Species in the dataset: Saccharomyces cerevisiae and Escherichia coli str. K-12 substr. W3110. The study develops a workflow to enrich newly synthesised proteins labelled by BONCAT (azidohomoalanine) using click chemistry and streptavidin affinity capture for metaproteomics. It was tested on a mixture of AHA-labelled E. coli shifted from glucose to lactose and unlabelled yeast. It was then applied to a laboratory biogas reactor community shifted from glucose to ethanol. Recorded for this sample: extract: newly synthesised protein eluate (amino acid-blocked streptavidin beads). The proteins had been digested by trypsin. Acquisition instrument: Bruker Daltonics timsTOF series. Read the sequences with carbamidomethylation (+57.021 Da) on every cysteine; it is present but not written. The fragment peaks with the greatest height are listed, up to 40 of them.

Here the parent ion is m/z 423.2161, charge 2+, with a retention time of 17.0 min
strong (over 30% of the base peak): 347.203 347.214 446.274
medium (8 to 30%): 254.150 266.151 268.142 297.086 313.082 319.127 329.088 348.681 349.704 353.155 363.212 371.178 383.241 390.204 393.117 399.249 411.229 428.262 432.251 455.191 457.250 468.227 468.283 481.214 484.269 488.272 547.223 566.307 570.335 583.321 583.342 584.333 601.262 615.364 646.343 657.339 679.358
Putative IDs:
#1 DFHVATR, 0.90
PTMs: none
Formula: C37H56N12O11
Calculated monoisotopic mass: 844.4192 Da
Share of listed intensity explained: 33%
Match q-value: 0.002
Source protein: Beta-galactosidase (lacZ, P00722)
Position in protein: 225-231
Observed mass: 844.418 Da
Specificity: one end was not made by the enzyme
What each peak is: y3 (347.203) | y4 (446.274) | y5 (583.321) | y4-18 (428.262) | y5-17 (566.307) | b4-18 (481.214)